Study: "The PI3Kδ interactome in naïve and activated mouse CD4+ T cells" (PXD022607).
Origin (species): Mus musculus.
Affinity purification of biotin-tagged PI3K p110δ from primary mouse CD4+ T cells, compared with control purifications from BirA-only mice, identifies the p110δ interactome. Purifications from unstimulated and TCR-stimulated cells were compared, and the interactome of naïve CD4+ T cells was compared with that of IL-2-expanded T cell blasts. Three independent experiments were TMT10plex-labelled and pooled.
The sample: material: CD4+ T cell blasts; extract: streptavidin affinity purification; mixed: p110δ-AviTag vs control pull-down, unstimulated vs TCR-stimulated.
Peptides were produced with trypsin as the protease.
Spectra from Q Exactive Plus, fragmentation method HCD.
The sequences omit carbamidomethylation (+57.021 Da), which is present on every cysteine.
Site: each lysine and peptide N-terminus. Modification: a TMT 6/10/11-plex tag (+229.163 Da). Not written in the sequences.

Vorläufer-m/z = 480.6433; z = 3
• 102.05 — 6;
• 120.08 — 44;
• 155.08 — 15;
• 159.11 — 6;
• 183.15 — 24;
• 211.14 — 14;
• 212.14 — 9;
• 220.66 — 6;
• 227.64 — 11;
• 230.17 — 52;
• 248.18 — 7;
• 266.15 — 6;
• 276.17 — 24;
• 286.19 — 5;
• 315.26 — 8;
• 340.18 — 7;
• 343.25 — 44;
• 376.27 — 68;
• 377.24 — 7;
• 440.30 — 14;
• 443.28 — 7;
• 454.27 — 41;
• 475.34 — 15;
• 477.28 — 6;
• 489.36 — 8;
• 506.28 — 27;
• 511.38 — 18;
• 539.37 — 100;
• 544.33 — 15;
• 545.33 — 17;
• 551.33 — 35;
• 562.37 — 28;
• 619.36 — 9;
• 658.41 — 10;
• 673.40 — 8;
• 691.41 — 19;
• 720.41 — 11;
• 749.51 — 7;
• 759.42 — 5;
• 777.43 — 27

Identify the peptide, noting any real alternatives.
LPVPLESVK, probability 99%

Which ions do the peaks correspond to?
539.37 = b3, 376.27 = y1, 230.17 = whole tag, 343.25 = b1, 562.37 = y3, 183.15 = int PL-28, 691.41 = y4, 511.38 = a3, 475.34 = y2, 211.14 = int PL, 440.30 = b2, 315.26 = a1, 673.40 = y4-18, 340.18 = int PLE, 749.51 = b5, 102.05 = E immonium

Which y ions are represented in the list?
y1, y2, y3 and y4.

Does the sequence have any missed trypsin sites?
There are none.

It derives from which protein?
E3 SUMO-protein ligase RanBP2 (Ranbp2, Q9ERU9), residues 735 to 743.